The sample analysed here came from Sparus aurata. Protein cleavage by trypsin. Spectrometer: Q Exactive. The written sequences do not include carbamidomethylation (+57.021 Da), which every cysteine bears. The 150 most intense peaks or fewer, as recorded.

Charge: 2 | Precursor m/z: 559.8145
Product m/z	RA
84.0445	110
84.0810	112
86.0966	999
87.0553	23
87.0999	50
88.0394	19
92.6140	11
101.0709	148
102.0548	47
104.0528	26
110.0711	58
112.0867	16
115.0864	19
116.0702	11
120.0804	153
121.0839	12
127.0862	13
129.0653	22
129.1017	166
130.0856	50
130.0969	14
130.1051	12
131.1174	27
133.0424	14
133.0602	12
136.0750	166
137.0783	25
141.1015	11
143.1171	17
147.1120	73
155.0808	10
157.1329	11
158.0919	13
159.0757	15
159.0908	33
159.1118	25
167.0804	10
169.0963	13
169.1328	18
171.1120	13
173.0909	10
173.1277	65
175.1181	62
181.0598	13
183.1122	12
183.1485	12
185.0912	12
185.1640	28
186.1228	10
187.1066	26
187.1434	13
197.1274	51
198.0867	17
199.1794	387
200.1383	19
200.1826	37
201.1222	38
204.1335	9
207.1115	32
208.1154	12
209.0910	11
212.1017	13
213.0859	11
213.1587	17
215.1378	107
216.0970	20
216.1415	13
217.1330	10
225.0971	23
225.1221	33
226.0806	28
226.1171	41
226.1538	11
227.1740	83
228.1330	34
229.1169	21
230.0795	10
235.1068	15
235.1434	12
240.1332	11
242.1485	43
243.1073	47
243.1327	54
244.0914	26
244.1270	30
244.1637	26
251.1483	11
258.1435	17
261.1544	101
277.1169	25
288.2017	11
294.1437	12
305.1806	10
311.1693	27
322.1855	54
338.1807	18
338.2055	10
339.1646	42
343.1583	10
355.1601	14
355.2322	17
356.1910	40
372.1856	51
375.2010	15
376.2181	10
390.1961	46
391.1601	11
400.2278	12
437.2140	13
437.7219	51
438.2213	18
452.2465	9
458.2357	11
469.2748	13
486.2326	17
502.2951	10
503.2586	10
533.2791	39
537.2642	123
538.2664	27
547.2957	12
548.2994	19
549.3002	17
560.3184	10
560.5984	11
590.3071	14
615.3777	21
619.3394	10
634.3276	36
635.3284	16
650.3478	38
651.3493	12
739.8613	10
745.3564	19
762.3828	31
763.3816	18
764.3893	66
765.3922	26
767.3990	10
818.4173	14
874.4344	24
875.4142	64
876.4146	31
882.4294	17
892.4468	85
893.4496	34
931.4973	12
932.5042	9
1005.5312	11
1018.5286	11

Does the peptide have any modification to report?
No, nothing to report.

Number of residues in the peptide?
Its length is 9 residues.

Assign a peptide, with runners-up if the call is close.
* LIQNIFENK	0.99

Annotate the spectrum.
imm(E-H2O): 84.0445
imm(K-NH3): 84.0810
imm(L/I): 86.0966
imm(N): 87.0553
imm(L/I) iso1: 87.0999
imm(Q): 101.0709
imm(E): 102.0548
imm(F): 120.0804
imm(F) iso1: 121.0839
y1-H2O: 129.1017
y1-NH3: 130.0856
y1-H2O iso1: 130.1051
y1: 147.1120
a2: 199.1794
int NI-CO: 200.1383
a2 iso1: 200.1826
int EN-CO: 216.0970
int EN-H2O: 226.0806
b2: 227.1740
int NI: 228.1330
int IQ: 242.1485
int QN: 243.1073
int EN: 244.0914
y2-NH3: 244.1270
y2: 261.1544
int FE: 277.1169
b3-NH3: 338.2055
b3: 355.2322
int IQN: 356.1910
y3-H2O: 372.1856
int NIF: 375.2010
y3: 390.1961
int FEN: 391.1601
y7-H2O^2: 437.7219
y7-H2O^2 iso1: 438.2213
b4-NH3: 452.2465
b4: 469.2748
int QNIF: 503.2586
y4: 537.2642
y4 iso1: 538.2664
y5: 650.3478
y5 iso1: 651.3493
y6: 764.3893
y6 iso1: 765.3922
y7-H2O: 874.4344
y7-NH3: 875.4142
y7-NH3 iso1: 876.4146
y7: 892.4468
y7 iso1: 893.4496
y8: 1005.5312

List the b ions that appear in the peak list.
b2, b3 and b4.

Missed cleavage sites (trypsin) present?
No.

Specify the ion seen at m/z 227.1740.
At m/z 227.1740: b2, corresponding to the first 2 residues (LI), charge 1+.